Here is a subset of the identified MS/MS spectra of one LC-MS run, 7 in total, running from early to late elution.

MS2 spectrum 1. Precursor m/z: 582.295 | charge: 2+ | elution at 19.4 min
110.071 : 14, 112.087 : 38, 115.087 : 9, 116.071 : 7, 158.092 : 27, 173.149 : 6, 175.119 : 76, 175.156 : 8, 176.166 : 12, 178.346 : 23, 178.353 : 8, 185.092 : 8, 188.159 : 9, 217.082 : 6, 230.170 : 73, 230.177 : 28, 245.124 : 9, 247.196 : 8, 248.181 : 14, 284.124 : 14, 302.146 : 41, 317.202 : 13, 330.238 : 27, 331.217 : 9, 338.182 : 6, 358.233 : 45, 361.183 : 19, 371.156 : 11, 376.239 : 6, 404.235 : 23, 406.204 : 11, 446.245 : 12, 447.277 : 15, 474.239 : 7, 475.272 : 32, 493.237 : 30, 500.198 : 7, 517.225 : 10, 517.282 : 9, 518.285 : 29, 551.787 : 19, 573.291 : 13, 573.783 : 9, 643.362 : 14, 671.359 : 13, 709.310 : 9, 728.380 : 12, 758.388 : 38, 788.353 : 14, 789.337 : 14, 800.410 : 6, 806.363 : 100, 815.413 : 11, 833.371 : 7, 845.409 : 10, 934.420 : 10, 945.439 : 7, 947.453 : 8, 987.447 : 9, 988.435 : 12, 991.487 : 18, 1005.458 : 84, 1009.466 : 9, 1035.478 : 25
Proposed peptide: (tmt)-QPSEGSSSR
Estimated probability: 99%
Calculated mass: 1162.5781 Da
Intensity explained: 44%
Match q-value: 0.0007
Stretches of unproven order: S3-E4
Peak assignments: R-NH3 immonium = 112.087, y1-NH3 = 158.092, y1 = 175.119, cleaved tag = 230.170, y2-NH3 = 245.124, a1 = 330.238, b1 = 358.233, int(PSEG) = 371.156, y5 = 493.237, precursor-H2O++ = 573.291, precursor-NH3++ = 573.783, a4 = 643.362, b4 = 671.359, y7 = 709.310, b5 = 728.380, y8-H2O = 788.353, y8-NH3 = 789.337, y8 = 806.363, b6 = 815.413

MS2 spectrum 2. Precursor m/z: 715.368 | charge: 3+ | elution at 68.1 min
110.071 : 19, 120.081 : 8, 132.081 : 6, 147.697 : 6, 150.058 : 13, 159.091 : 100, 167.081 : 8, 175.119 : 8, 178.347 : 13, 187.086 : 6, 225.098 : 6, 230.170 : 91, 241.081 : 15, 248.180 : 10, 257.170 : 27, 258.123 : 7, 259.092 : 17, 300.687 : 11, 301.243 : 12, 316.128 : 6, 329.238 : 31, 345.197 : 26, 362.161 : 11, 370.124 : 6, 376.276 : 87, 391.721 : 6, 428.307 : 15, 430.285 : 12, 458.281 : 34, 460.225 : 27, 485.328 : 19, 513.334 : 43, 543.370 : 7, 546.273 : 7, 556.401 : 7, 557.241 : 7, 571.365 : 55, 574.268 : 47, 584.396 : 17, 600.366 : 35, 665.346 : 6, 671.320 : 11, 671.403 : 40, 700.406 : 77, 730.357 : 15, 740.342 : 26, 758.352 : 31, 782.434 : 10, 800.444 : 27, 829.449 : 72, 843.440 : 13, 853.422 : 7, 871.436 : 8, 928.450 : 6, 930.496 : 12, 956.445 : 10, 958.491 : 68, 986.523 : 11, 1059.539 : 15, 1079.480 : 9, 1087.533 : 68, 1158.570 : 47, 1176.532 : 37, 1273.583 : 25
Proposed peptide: (tmt)-DLLEEEEAWEASHK(tmt)
Estimated probability: 99%
Calculated mass: 2143.0839 Da
Intensity explained: 68%
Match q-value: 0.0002
Stretches of unproven order: none
Peak assignments: H immonium = 110.071, W immonium = 159.091, int(SH) = 225.098, cleaved tag = 230.170, int(EE-H2O) = 241.081, y2++ = 257.170, int(AW) = 258.123, int(EE) = 259.092, y3++ = 300.687, int(WE) = 316.128, b1 = 345.197, y1 = 376.276, y5-H2O++ = 391.721, a2 = 430.285, b2 = 458.281, y2 = 513.334, a3 = 543.370, b3 = 571.365, y3 = 600.366, y4 = 671.403, b4 = 700.406, y5-H2O = 782.434, y5 = 800.444, b5 = 829.449, a6 = 930.496, b6 = 958.491, y6 = 986.523, a7 = 1059.539, b7 = 1087.533, b8 = 1158.570

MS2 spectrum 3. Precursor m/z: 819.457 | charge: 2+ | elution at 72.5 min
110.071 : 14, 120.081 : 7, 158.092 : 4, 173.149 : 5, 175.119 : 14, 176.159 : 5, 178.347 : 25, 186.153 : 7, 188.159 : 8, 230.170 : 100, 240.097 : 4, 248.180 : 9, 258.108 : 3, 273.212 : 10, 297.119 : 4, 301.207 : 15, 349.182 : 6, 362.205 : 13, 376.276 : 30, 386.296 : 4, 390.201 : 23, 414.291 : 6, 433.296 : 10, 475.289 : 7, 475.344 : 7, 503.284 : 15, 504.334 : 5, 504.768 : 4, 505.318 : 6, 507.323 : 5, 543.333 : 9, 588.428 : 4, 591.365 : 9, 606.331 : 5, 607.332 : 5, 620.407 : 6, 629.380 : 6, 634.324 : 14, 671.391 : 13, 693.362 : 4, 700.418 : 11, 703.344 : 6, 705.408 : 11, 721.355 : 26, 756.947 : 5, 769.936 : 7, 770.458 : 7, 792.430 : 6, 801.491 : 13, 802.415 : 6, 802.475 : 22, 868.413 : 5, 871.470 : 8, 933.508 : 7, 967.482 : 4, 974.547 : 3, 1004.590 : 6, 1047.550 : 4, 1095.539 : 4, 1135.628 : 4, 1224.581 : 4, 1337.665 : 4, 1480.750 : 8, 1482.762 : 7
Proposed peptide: (tmt)-C(cam)LMSVINSAGK(tmt)
Estimated probability: 99%
Calculated mass: 1636.9046 Da
Intensity explained: 48%
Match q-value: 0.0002
Stretches of unproven order: V5-I6
Peak assignments: cleaved tag = 230.170, a1 = 362.205, y1 = 376.276, b1 = 390.201, y2 = 433.296, a2 = 475.289, b2 = 503.284, y3 = 504.334, y4 = 591.365, a3 = 606.331, b3 = 634.324, a4 = 693.362, b4-H2O = 703.344, y5 = 705.408, b4 = 721.355, b5-H2O = 802.415, b6 = 933.508, y8 = 1004.590, b7 = 1047.550, y9 = 1135.628

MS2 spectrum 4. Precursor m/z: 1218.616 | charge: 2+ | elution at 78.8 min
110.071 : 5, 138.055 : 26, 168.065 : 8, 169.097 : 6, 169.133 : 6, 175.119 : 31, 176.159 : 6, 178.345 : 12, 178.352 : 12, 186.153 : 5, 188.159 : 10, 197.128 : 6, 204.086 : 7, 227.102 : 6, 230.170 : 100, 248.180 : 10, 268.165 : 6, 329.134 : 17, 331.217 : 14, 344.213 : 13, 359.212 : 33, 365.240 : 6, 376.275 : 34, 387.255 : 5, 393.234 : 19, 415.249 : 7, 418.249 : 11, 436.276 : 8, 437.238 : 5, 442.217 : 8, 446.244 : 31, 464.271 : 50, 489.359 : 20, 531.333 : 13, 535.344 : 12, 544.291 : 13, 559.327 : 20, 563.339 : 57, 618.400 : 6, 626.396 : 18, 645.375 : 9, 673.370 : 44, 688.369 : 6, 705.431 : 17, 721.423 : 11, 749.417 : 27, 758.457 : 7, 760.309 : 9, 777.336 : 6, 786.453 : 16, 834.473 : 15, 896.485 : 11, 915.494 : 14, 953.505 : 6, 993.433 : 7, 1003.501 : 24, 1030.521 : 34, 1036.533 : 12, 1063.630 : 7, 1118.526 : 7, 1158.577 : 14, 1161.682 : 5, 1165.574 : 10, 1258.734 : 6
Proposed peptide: (tmt)-ESLNLEDQIESDESELK(tmt)
Estimated probability: 99%
Calculated mass: 2435.2321 Da
Intensity explained: 47%
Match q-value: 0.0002
Stretches of unproven order: S11-D12
Peak assignments: cleaved tag = 230.170, a1 = 331.217, b1 = 359.212, y1 = 376.275, a2 = 418.249, b2 = 446.244, y2 = 489.359, a3 = 531.333, b3 = 559.327, y3 = 618.400, a4 = 645.375, b4 = 673.370, y4 = 705.431, a5 = 758.457, b5 = 786.453, y5 = 834.473, b6 = 915.494, b7 = 1030.521, y7 = 1036.533, b8 = 1158.577, y8 = 1165.574

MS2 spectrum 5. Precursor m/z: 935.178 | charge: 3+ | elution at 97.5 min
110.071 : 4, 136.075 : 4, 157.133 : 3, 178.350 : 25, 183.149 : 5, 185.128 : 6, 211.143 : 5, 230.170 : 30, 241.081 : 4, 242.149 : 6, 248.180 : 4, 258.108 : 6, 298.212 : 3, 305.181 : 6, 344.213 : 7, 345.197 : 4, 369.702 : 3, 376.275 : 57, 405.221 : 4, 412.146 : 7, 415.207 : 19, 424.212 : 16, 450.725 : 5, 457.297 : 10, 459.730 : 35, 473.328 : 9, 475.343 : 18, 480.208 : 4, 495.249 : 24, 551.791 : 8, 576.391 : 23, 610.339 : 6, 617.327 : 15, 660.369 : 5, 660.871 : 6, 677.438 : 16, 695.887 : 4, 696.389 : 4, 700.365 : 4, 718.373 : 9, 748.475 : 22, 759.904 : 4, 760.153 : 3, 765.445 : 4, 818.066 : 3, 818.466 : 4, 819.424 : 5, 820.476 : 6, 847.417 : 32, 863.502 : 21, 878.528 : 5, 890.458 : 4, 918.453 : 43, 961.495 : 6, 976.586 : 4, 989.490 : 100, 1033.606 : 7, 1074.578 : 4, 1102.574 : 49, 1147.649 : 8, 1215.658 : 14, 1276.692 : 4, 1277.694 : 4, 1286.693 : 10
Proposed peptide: (tmt)-NLC(cam)TEAALLALQENGLDATTVK(tmt)
Estimated probability: 99%
Calculated mass: 2802.5203 Da
Intensity explained: 69%
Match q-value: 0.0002
Stretches of unproven order: L11-Q12
Peak assignments: int(AL-CO) = 157.133, int(AL) = 185.128, cleaved tag = 230.170, int(LQ) = 242.149, int(QE) = 258.108, int(ALL) = 298.212, b1 = 344.213, y1 = 376.275, b2 = 457.297, y2 = 475.343, y3 = 576.391, b3 = 617.327, y4 = 677.438, b4-H2O = 700.365, b4 = 718.373, y5 = 748.475, a5 = 819.424, b5 = 847.417, y6 = 863.502, a6 = 890.458, b6 = 918.453, a7 = 961.495, y7 = 976.586, b7 = 989.490, y8 = 1033.606, a8 = 1074.578, b8 = 1102.574, y9 = 1147.649, b9 = 1215.658, y10 = 1276.692, y10 13C = 1277.694, b10 = 1286.693

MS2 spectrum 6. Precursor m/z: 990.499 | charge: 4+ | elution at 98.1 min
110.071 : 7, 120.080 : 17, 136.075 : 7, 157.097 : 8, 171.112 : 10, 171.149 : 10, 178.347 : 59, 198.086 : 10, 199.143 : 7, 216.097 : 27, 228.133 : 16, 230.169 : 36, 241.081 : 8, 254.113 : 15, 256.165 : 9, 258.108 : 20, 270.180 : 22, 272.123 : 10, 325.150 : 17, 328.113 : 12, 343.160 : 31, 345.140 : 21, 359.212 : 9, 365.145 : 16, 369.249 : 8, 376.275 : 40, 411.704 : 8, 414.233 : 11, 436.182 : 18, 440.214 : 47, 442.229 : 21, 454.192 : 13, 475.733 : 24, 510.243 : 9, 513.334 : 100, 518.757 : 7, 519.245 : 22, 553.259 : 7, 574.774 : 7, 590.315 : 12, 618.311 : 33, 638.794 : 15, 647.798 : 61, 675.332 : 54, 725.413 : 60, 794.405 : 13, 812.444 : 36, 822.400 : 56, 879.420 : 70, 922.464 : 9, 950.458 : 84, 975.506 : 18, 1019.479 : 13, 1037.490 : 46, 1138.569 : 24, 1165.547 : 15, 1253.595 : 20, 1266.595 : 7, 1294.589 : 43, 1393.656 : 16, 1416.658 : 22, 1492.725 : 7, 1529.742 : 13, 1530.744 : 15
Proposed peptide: (tmt)-EC(cam)VGFGASQEVVVGLVQPSSAVLYDYYSPDHK(tmt)
Estimated probability: 99%
Calculated mass: 3957.9865 Da
Intensity explained: 78%
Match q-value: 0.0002
Stretches of unproven order: V13-V22, P29-D30
Peak assignments: H immonium = 110.071, F immonium = 120.080, Y immonium = 136.075, int(VG) = 157.097, int(GL) = 171.112, int(VV-CO) = 171.149, int(SQ-H2O) = 198.086, int(VV) = 199.143, int(SQ) = 216.097, int(VQ) = 228.133, cleaved tag = 230.169, int(PSS-H2O) = 254.113, int(VVG) = 256.165, int(QE) = 258.108, int(VGL) = 270.180, int(PSS) = 272.123, int(PSSA) = 343.160, int(SQE) = 345.140, b1 = 359.212, int(VVGL) = 369.249, y1 = 376.275, int(PSSAV) = 442.229, y2 = 513.334, b2 = 519.245, a3 = 590.315, b3 = 618.311, b4 = 675.332, y4 = 725.413, a5 = 794.405, y5 = 812.444, b5 = 822.400, b6 = 879.420, a7 = 922.464, b7 = 950.458, y6 = 975.506, b8-H2O = 1019.479, b8 = 1037.490, y7 = 1138.569, b9 = 1165.547, y8 = 1253.595, a10 = 1266.595, b10 = 1294.589, b11 = 1393.656, y9 = 1416.658, b12 = 1492.725, y10 = 1529.742, y10 13C = 1530.744

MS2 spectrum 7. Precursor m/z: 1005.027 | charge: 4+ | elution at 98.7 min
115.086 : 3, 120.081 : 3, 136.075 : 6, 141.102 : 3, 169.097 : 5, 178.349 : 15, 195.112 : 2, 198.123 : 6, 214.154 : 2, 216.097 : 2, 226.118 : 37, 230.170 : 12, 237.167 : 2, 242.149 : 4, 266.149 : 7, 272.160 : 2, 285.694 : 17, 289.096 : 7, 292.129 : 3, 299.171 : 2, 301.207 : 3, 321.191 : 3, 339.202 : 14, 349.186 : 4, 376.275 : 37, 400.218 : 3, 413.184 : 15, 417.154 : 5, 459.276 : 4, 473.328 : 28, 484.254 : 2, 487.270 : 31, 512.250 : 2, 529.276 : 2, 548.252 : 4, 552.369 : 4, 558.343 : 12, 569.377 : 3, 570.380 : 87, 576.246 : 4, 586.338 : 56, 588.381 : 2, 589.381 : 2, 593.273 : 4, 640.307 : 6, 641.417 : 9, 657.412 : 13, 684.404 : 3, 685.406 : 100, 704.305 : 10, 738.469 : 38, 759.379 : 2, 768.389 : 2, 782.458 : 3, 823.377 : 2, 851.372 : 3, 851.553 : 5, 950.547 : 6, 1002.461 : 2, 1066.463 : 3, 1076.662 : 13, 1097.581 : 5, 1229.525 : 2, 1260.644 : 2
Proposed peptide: (tmt)-AGEVVPPAM(ox)YQFSQYVC(cam)QQTGLQIPQLPAPPK(tmt)
Estimated probability: 90%
Calculated mass: 4016.0946 Da
Intensity explained: 90%
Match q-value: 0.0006
Stretches of unproven order: G2-E3, P7-A8, Q11-I24, P25-Q26
Peak assignments: F immonium = 120.081, Y immonium = 136.075, int(PA-CO) = 141.102, int(PA) = 169.097, int(PP) = 195.112, int(PQ-CO) = 198.123, int(LQ-CO) = 214.154, int(SQ) = 216.097, int(PQ) = 226.118, cleaved tag = 230.170, y2++ = 237.167, int(LQ) = 242.149, int(PPA) = 266.149, int(TGL) = 272.160, y3++ = 285.694, int(C(cam)Q) = 289.096, int(YQ) = 292.129, int(GLQ) = 299.171, b1 = 301.207, int(QIP) = 339.202, y1 = 376.275, int(QTGL) = 400.218, int(PPAM(ox)) = 413.184, int(C(cam)QQ) = 417.154, a3 = 459.276, y2 = 473.328, b3 = 487.270, y3-H2O = 552.369, a4 = 558.343, y3 = 570.380, int(PPAM(ox)Y) = 576.246, b4 = 586.338, y4 = 641.417, a5 = 657.412, b5 = 685.406, int(PPAM(ox)YQ) = 704.305, y5 = 738.469, b6 = 782.458, y6 = 851.553, b8 = 950.547, y8 = 1076.662, b9 = 1097.581, b10 = 1260.644

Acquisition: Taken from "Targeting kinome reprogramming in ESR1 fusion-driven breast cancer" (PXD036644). The study's record names Homo sapiens and Mus musculus. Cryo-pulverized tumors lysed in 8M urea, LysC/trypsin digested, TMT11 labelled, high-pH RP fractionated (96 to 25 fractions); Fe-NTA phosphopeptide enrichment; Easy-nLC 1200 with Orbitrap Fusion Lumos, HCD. Conditions of this sample: material: patient-derived xenograft tumor; clinical group: ER-positive breast cancer; fraction: 05. The proteins were cleaved with trypsin. Fragmentation = HCD.